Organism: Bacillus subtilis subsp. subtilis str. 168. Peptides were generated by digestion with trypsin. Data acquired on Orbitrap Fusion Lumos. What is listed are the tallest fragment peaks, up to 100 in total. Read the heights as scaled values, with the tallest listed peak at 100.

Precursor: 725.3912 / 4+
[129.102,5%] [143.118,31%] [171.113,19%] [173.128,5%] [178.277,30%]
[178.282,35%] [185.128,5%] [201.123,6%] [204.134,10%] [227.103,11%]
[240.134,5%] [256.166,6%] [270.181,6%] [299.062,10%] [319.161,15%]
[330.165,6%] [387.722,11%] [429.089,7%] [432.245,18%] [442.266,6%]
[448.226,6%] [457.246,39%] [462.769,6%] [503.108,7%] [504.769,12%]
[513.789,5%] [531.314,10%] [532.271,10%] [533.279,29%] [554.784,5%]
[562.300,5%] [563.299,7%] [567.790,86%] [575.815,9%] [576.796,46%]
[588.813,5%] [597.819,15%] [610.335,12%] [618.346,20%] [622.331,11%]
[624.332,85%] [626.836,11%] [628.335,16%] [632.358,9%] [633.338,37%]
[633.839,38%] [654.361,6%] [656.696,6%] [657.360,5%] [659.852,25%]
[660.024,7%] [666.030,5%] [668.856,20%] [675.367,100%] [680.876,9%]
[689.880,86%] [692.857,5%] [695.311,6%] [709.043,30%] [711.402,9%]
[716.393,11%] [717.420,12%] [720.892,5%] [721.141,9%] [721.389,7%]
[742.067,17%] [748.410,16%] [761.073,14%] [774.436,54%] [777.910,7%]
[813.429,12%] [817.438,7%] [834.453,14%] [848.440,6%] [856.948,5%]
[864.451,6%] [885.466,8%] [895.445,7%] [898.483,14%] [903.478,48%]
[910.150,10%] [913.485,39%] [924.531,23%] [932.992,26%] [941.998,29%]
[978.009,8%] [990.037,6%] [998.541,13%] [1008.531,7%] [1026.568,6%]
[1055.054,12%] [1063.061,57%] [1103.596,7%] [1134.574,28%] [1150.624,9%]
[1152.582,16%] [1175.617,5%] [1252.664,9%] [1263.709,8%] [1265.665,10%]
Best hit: AVVESEQANKKQELLQSLEVGSVLDGK
Probability: 99%
Modifications: none; Elemental formula: C124H212N34O45; Precursor error: +0.4 ppm; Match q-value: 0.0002; Protein match: Small ribosomal subunit protein bS1 homolog (ypfD, P38494); Protein positions: 168-194; Organism: Bacillus subtilis; Neutral mass: 2897.536 Da
Peak identities: 129.10 is y1-H2O | 143.12 is a2 | 171.11 is b2 | 204.13 is y2 | 270.18 is b3 | 319.16 is y3 | 330.17 is internal SLE | 387.72 is y8 2+ | 432.25 is y4 | 442.27 is internal LLQS | 531.31 is y5 | 618.35 is y6 | 628.34 is b17 3+ | 657.36 is y7-H2O | 666.03 is b18 3+ | 675.37 is y7 | 709.04 is b19 3+ | 720.89 is p-H2O 4+ | 721.14 is p-NH3 4+ | 721.39 is p-NH3 4+ iso1 | 742.07 is b20 3+ | 761.07 is b21 3+ | 774.44 is y8 | 777.91 is b14 2+ | 834.45 is b15 2+ | 885.47 is y9-H2O | 898.48 is b16 2+ | 903.48 is y9 | 910.15 is y25 3+ | 932.99 is b17-H2O 2+ | 942.00 is b17 2+ | 998.54 is b18 2+ | 1063.06 is b19 2+ | 1103.60 is y11 | 1175.62 is b22-H2O 2+